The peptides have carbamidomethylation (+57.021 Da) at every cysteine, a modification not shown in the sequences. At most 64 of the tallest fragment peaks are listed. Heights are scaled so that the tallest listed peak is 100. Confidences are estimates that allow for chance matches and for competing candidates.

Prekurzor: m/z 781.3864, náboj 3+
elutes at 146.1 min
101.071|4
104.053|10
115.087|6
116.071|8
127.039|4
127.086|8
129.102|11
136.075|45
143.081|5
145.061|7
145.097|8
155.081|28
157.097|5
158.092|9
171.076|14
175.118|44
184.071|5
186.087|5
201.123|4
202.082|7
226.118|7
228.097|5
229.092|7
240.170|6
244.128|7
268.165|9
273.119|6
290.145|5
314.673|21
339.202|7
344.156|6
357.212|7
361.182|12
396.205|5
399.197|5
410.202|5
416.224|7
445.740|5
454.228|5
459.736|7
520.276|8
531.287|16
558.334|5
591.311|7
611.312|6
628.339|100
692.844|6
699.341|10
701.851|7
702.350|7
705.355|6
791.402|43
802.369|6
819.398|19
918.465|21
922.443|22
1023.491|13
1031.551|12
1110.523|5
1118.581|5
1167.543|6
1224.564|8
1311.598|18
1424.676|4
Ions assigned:
y1+ +R 175.118
y2+ +D 290.145
y3+ +A 361.182
y5+ +GI 531.287
y6+ +P 628.339
y6++ 314.673
y7+ +Y 791.402
y7++ 396.205
y8+ +M 922.443
y9+ +T 1023.491
y10+ +S 1110.523
y11+ +G 1167.543
y12+ +G 1224.564
y13+ +S 1311.598
y14+ +L 1424.676
b2+ +KD 244.128
b3+ +L 357.212
b4+ +Y 520.276
b5+ +A 591.311
b6+ +N 705.355
b7+ +N 819.398
b7++ 410.202
b8+ +V 918.465
b8++ 459.736
b9+ +L 1031.551
b10+ +S 1118.581
y1-NH3+ 158.092
y2-NH3+ 273.119
y3-NH3+ 344.156
y6-NH3+ 611.312
b2-H2O+ 226.118
b3-H2O+ 339.202
b7-NH3+ 802.369
b14-H2O++ 701.851
internal-PG-CO 127.086
internal-SG 145.061
internal-PG 155.081
internal-SGG-H2O 184.071
internal-AN 186.087
internal-LS 201.123
internal-SGG 202.082
internal-NN 229.092
internal-PGI 268.165
internal-ANNV 399.197
internal-PGIAD 454.228
imm(M) 104.053
imm(Y) 136.075
b14-H2O++ 13C 702.350
Top candidate: KDLYANNVLSGGSTMYPGIADR (0.99)
Chemical formula: C101H160N28O34S; Intensity explained: 85%; Bonds covered: 19 of 21

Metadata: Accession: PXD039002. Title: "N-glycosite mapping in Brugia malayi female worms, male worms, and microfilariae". Species: Brugia malayi. Experimental condition: material: whole worms; time: adult male; treatment: PNGase F deglycosylation in 18O water; extract: total tryptic peptides (no enrichment). Protease: trypsin. Instrument | Q Exactive.